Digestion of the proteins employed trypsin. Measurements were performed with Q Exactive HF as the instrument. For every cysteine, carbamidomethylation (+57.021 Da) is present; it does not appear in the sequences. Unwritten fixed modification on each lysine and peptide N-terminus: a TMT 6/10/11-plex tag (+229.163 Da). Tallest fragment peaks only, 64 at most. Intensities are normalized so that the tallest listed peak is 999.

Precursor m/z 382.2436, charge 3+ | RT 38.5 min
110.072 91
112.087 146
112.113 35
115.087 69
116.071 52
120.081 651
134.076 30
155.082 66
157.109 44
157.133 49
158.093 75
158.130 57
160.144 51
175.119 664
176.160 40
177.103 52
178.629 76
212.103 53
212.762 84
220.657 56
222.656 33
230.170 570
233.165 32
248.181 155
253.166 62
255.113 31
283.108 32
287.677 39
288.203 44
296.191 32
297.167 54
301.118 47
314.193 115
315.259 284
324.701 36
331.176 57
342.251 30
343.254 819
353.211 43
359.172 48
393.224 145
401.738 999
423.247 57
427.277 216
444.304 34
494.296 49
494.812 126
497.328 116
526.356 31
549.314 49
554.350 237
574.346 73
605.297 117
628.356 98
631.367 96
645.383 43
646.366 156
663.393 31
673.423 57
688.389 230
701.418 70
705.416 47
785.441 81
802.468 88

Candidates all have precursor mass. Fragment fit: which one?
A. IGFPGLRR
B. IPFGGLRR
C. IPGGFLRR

Best fit: C
Matched b and y ions per candidate: 7 for A, 9 for B and 13 for C.

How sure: 0.99
Fragment matches: 112.09 -> immonium R-NH3; 120.08 -> immonium F; 155.08 -> int. PG; 157.11 -> y1-H2O; 158.09 -> y1-NH3; 175.12 -> y1; 212.10 -> int. PGG; 222.66 -> y3++; 230.17 -> tag ion; 287.68 -> y4-NH3++; 296.19 -> y4++; 314.19 -> y2-NH3; 315.26 -> a1; 324.70 -> y5++; 343.25 -> b1; 353.21 -> y6++; 359.17 -> int. PGGF; 393.22 -> y7-NH3++; 401.74 -> y7++; 427.28 -> y3-NH3; 444.30 -> y3; 497.33 -> b3; 526.36 -> a4; 554.35 -> b4; 574.35 -> y4-NH3; 628.36 -> int. PGGFLR; 631.37 -> y5-NH3; 673.42 -> a5; 688.39 -> y6-NH3; 701.42 -> b5; 705.42 -> y6; 785.44 -> y7-NH3; 802.47 -> y7